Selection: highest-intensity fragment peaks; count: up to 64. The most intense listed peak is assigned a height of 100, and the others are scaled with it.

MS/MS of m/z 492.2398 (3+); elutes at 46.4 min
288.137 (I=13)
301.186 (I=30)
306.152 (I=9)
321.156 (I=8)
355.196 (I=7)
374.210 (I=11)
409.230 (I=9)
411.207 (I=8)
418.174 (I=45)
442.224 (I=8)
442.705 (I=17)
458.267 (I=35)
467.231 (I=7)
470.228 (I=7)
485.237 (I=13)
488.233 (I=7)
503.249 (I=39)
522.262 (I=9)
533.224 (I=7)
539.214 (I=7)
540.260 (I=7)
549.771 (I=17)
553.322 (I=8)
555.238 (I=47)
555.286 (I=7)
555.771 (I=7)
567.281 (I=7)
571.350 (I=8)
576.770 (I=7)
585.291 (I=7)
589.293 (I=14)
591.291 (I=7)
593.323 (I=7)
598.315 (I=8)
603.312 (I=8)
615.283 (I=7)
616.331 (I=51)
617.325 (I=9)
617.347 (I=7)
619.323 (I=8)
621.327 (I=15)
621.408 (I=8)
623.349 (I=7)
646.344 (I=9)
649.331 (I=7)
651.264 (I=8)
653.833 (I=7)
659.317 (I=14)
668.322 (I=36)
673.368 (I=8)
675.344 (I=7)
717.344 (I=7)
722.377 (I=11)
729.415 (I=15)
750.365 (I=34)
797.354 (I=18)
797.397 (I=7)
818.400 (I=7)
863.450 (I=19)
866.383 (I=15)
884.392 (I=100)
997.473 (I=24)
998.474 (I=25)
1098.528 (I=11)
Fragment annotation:
  418.174 y3 +C(pam)D(-h2o)K
  555.238 y4 +H
  668.322 y5 +L
  797.354 y6 +E
  884.392 y7 +S
  442.705 y7++
  997.473 y8 +L
  1098.528 y9 +T
  549.771 y9++
  585.291 y10++ +A
  866.383 y7-H2O
  576.770 y10-NH3++
  288.137 b3-H2O
  998.474 y8 iso1
Suggested sequence: GTFATLSELHC(pam)D(-h2o)K
Estimated confidence: strong, 90%
Other possibilities: none in contention
Modified residues: propionamide on C11 and dehydration on D12
Elemental formula: C64H99N17O21S
Theoretical neutral mass: 1473.6922 Da
Precursor mass error: +3.6 ppm
Backbone bonds with an ion: 8 of 12
From protein: Hemoglobin subunit beta (HBB, P68871)
Protein positions: 84-96
Organism: Homo sapiens
Measured neutral mass: 1473.698 Da
Stretches of unproven order: G1-F3, C11-K13

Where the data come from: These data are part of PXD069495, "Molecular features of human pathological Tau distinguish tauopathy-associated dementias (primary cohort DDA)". The specimen is from Homo sapiens. Experimental condition: material: cerebral cortex; clinical group: Alzheimer disease; extract: sarkosyl-insoluble fraction. Enzymatic digestion was performed using trypsin. Instrument | timsTOF Pro.